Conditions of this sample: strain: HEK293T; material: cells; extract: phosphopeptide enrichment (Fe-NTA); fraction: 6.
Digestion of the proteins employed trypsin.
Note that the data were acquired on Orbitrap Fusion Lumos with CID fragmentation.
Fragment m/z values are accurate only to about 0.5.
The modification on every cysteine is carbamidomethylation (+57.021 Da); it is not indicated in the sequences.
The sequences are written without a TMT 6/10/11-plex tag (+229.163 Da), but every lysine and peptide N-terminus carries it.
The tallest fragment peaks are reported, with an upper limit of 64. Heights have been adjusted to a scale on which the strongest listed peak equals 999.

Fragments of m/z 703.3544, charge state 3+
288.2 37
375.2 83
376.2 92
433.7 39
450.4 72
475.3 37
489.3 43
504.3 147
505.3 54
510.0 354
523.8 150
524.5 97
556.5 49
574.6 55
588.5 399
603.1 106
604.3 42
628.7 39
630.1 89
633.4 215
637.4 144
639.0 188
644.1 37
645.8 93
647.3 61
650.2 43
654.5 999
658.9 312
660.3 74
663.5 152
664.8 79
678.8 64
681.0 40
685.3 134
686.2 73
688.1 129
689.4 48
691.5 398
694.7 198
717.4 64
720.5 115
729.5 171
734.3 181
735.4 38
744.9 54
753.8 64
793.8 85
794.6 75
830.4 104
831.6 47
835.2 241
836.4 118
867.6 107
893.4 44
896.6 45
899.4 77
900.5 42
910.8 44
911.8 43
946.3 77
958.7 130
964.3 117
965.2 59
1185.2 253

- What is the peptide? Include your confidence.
  LFIGGLS[Phospho]FETTEESLR
Estimated confidence: near certain, 99%
Alternatives: none found

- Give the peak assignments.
  b(9)-H3PO4^2+ 588.5
y(7) 835.2
y(5) 633.4
b(10)-H3PO4^2+ 639.0
y(6) 734.3
b(11)-H2O^2+ 729.5
b(8)-H3PO4^2+ 523.8
y(4) 504.3
b(9)^2+ 637.4
y(7) isotope 836.4
y(8) 964.3
b(13)^2+ 867.6
b(3) 603.1
b(6) 830.4
b(12)-H2O^2+ 793.8
y(3) 375.2
b(7)-H3PO4 899.4
y(8)-H2O 946.3
b(4) 660.3
b(10)-H2O^2+ 678.8
b(5) 717.4
y(11)-H3PO4^2+ 647.3
y(8) isotope 965.2
y(4) isotope 505.3
b(14)^2+ 910.8
b(7)-H3PO4 isotope 900.5
b(3) isotope 604.3
y(6) isotope 735.4
y(2) 288.2

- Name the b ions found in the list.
  b3, b4, b5, b6, b9, b13 and b14.

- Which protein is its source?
  Heterogeneous nuclear ribonucleoproteins A2/B1 (HNRNPA2B1, P22626), residues 23 to 38.